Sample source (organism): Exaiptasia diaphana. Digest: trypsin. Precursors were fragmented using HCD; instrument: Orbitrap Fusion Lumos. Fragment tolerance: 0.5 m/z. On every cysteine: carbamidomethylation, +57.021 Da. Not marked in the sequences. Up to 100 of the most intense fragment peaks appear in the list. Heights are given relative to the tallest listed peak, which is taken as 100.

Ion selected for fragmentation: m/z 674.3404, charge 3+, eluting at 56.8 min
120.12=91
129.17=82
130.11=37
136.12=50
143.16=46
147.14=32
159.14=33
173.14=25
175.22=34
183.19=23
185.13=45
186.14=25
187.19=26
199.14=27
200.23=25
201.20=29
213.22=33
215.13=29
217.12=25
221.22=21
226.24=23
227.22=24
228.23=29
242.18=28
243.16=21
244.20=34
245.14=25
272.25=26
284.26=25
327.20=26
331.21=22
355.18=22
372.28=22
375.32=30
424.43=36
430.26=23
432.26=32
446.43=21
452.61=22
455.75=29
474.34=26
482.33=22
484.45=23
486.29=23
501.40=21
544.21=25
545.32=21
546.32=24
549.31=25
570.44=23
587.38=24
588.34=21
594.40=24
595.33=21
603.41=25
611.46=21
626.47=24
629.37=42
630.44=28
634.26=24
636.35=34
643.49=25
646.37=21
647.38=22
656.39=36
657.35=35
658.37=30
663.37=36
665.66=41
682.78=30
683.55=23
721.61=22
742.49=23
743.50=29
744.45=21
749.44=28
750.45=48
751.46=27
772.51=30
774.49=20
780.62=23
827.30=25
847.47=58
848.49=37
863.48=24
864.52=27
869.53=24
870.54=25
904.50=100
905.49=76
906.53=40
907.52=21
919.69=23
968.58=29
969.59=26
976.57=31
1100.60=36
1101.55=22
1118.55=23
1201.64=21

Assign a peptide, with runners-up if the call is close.
  VLNFLTSQDVGPSNYNPR	0.99

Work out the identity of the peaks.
{"y1 +R": 175.22, "y2 +P": 272.25, "y4 +YN": 549.31, "y5 +N": 663.37, "y6 +S": 750.45, "y7 +P": 847.47, "y7²⁺": 424.43, "y8 +G": 904.50, "y10 +DV": 1118.55, "y14²⁺": 774.49, "b2 +VL": 213.22, "b3 +N": 327.20, "b4 +F": 474.34, "b5 +L": 587.38, "b12²⁺": 636.35, "y5-NH3": 646.37, "a2": 185.13, "immonium F": 120.12, "immonium Y": 136.12, "y6+i": 751.46, "y7+i": 848.49}

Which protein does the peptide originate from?
Uncharacterized protein (A0A913X4A9), residues 676 to 693 (shared; other genes: 1).

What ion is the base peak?
You are looking at y8 at m/z 904.50, which corresponds to the last 8 residues (GPSNYNPR), charge 1+.

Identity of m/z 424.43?
Identity of m/z 424.43: y7²⁺ - the last 7 residues (PSNYNPR), charge 2+.